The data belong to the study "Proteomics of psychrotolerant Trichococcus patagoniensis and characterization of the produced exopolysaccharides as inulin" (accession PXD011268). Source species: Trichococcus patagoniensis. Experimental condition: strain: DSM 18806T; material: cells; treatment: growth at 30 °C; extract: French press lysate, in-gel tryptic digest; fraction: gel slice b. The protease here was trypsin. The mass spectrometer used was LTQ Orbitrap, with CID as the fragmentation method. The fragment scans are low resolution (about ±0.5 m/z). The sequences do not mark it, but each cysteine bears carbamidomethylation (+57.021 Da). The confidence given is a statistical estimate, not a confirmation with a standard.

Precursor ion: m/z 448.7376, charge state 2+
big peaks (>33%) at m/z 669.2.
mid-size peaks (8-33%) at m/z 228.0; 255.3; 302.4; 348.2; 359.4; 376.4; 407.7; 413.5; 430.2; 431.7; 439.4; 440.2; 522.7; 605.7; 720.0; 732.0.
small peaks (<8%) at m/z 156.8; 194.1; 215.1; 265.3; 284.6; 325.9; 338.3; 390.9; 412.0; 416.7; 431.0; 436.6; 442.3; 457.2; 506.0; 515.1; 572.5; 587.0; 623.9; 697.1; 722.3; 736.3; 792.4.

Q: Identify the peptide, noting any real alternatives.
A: NLYM(+15.99)AIR (fairly confident)

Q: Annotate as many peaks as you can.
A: 228.0 (b2), 359.4 (y3), 439.4 (parent-H2O^2+), 669.2 (y5), 722.3 (b6)

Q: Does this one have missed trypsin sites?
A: None present.

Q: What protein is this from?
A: Glutamate--tRNA ligase (gltX, A0A2T5IJI4), residues 448 to 454.